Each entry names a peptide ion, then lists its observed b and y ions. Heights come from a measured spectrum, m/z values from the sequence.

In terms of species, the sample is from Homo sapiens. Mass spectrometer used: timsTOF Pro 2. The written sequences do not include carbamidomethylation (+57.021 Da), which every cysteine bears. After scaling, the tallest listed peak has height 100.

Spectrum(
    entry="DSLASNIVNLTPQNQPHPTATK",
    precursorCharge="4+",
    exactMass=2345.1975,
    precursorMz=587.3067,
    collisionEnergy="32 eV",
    ions={440.238: (50.0, "y8^2+"), 474.219: (45.5, "b5"), 517.298: (50.0, "y5"), 561.289: (45.5, "y10^2+"), 588.262: (41.9, "b6"), 609.815: (100.0, "y11^2+"), 654.357: (45.2, "y6"), 660.339: (76.5, "y12^2+"), 701.346: (58.4, "b7"), 716.881: (39.4, "y13^2+"), 751.410: (57.8, "y7"), 993.511: (29.0, "y9"), 1072.577: (22.6, "y20^2+"), 1121.570: (41.6, "y10"), 1218.623: (41.6, "y11")}
)

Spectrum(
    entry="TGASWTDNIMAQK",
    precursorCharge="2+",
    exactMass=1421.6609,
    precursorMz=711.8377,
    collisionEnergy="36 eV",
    ions={230.114: (100.0, "b3"), 346.208: (97.6, "y3"), 477.249: (64.5, "y4"), 503.225: (39.1, "b5"), 590.333: (31.6, "y5"), 604.273: (28.1, "b6"), 704.376: (29.2, "y6"), 719.299: (37.3, "b7"), 819.403: (30.4, "y7"), 833.342: (32.3, "b8"), 920.451: (40.0, "y8"), 946.427: (25.7, "b9"), 1106.530: (82.7, "y9"), 1193.562: (27.8, "y10")}
)

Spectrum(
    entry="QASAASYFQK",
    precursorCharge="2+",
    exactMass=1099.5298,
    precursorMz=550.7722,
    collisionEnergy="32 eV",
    ions={358.172: (35.0, "b4"), 422.240: (27.6, "y3"), 516.241: (100.0, "b6"), 585.303: (36.2, "y4"), 672.335: (71.5, "y5"), 743.372: (59.8, "y6"), 814.409: (42.3, "y7"), 826.373: (31.7, "b8"), 901.441: (45.9, "y8"), 972.479: (36.6, "y9")}
)

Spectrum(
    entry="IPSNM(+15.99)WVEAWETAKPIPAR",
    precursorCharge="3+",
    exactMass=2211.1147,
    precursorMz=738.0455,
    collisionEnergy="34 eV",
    ions={343.209: (49.5, "y3"), 456.293: (5.7, "y4"), 553.346: (81.8, "y5"), 559.254: (43.8, "b5"), 584.827: (87.5, "y10^2+"), 681.441: (69.3, "y6"), 752.478: (42.2, "y7"), 827.441: (70.3, "y14^2+"), 853.525: (42.2, "y8"), 957.980: (73.4, "y16^2+"), 1044.482: (44.3, "b9"), 1050.023: (100.0, "y18^2+"), 1368.727: (21.4, "y12")}
)

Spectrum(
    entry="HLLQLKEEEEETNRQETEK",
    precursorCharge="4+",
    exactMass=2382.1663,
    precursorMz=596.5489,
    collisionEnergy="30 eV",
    ions={367.240: (65.8, "b6^2+"), 492.293: (67.8, "b4"), 560.803: (79.2, "b9^2+"), 605.377: (46.0, "b5"), 632.294: (100.0, "y10^2+"), 634.304: (17.3, "y5"), 761.337: (91.1, "y12^2+"), 825.858: (73.8, "y13^2+"), 1005.496: (69.8, "y8")}
)

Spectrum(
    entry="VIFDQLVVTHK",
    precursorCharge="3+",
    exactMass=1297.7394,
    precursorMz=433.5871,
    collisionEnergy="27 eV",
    ions={360.228: (53.2, "b3"), 385.219: (70.4, "y3"), 484.288: (70.8, "y4"), 543.801: (100.0, "y9^2+"), 583.356: (79.4, "y5"), 696.440: (31.9, "y6"), 716.398: (34.9, "b6"), 824.499: (19.9, "y7"), 939.526: (28.6, "y8")}
)

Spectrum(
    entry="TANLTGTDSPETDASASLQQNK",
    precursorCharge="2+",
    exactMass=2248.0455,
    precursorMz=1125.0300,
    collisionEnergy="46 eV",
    ions={389.214: (96.6, "y3"), 501.267: (68.6, "b5"), 717.389: (100.0, "y6"), 774.363: (70.3, "b8"), 788.426: (52.0, "y7"), 861.395: (44.0, "b9"), 875.458: (65.1, "y8"), 1087.490: (40.6, "b11")}
)

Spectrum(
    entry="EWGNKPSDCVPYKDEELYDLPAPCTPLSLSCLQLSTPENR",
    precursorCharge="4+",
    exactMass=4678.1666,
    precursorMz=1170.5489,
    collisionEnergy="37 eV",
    ions={289.162: (54.4, "y2"), 515.257: (100.0, "y4"), 616.305: (85.4, "y5"), 703.337: (35.1, "y6"), 816.421: (32.1, "y7"), 857.943: (53.4, "y15^2+"), 1037.009: (35.8, "y18^2+"), 1121.054: (34.8, "y20^2+")}
)

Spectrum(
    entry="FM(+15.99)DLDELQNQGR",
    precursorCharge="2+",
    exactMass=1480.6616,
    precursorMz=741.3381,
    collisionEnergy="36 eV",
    ions={410.138: (66.5, "b3"), 474.242: (100.0, "y4"), 602.300: (82.5, "y5"), 715.385: (92.3, "y6"), 844.427: (64.4, "y7"), 880.376: (56.6, "b7"), 959.454: (40.6, "y8"), 1008.434: (77.6, "b8"), 1072.538: (54.5, "y9"), 1187.565: (55.2, "y10")}
)